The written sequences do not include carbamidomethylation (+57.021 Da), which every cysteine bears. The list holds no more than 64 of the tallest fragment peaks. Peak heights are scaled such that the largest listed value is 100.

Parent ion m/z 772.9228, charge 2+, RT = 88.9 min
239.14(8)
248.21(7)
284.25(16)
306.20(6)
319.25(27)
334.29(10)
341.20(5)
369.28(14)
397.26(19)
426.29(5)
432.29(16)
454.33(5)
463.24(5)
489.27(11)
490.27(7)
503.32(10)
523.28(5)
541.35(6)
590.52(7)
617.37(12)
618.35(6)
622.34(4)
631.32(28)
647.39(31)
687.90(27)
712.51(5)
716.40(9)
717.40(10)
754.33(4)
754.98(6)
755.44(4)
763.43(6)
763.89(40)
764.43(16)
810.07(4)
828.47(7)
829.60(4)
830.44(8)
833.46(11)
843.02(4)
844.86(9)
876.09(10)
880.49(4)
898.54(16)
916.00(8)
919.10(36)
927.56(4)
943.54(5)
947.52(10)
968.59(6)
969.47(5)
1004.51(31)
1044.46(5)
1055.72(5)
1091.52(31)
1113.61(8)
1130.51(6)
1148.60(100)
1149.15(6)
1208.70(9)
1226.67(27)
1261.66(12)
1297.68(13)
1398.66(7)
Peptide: VALIGSGNWGSAIATK 99%
Modified residues: none
Intensity explained: 70%
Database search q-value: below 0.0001
Taxon: Prymnesium parvum
Order not fixed by the main ion series: V1-A2
Annotation:
248.21  y2
319.25  y3
432.29  y4
503.32  y5
590.52  y6
647.39  y7
833.46  y8
947.52  y9
1004.51  y10
1091.52  y11
1148.60  y12
1261.66  y13
631.32  y13++
687.90  y14++
284.25  b3
397.26  b4
454.33  b5
541.35  b6
712.51  b8
898.54  b9
1113.61  b12
1226.67  b13
1297.68  b14
1398.66  b15
1130.51  y12-H2O
622.34  y13-H2O++
523.28  b6-H2O
880.49  b9-H2O
1208.70  b13-H2O
369.28  a4
426.29  a5
927.56  a10
763.89  p-H2O++

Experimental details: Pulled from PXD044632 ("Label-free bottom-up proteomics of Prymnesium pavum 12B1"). Sample source (organism): Prymnesium parvum. Protease: trypsin. How were the spectra acquired? On Orbitrap Fusion, using CID. Low-resolution MS/MS; allow 0.5 m/z on fragment masses.